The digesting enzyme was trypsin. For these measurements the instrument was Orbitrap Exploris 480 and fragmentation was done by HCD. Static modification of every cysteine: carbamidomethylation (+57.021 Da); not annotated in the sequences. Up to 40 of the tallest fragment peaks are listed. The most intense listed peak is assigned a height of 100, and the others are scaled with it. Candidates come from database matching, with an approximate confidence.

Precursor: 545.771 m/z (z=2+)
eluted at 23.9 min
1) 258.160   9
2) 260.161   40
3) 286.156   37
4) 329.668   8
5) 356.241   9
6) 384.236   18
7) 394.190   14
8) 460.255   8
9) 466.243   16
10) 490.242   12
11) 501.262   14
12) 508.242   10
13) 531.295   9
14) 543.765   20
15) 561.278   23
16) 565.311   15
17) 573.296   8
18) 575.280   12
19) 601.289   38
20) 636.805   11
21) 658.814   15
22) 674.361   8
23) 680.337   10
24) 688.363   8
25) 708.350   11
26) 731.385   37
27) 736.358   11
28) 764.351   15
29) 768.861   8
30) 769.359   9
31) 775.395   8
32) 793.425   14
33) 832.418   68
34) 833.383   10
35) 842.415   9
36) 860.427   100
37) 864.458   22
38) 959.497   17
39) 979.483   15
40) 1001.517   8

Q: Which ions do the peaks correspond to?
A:
ion	m/z
y3 +WER	490.242
y4 +A	561.278
y5 +L	674.361
y6 +G	731.385
y7 +E	860.427
y8 +V	959.497
y7-H2O	842.415

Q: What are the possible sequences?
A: MVEGLAWER (firm, 99%)

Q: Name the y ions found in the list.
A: y3, y4, y5, y6, y7 and y8.

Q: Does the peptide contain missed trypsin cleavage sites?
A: No missed cleavages.

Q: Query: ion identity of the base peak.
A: m/z 860.427 is due to y7, that is, the last 7 residues (EGLAWER), charge 1+.

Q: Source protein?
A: Peptidase, S1C (Protease Do) subfamily (MXAN_4433, Q1D419), residues 354 to 362.